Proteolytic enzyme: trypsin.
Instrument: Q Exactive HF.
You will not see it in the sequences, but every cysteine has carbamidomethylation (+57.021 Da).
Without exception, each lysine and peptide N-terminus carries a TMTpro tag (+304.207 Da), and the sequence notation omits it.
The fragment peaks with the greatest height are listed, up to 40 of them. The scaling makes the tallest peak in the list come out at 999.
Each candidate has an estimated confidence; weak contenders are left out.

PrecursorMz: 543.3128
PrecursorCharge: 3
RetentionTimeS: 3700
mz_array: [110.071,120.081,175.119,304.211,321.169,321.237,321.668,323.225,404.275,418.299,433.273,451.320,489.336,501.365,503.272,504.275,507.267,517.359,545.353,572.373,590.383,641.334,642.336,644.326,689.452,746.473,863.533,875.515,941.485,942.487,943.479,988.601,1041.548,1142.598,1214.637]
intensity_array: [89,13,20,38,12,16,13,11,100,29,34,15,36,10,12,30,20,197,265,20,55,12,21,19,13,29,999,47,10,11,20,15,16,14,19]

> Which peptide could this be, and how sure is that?
LATVGELHAAWR
Confidence: 99%
Alternatives: none found

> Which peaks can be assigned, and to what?
- imm H, 110.071
- y1, 175.119
- b1, 418.299
- b2, 489.336
- y4, 503.272
- b3-18, 572.373
- b3, 590.383
- b4, 689.452
- b5, 746.473
- b6, 875.515
- b7, 988.601

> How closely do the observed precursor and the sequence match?
Expected m/z 543.3128; deviation -0.1 ppm.

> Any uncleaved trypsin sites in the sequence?
The peptide contains none.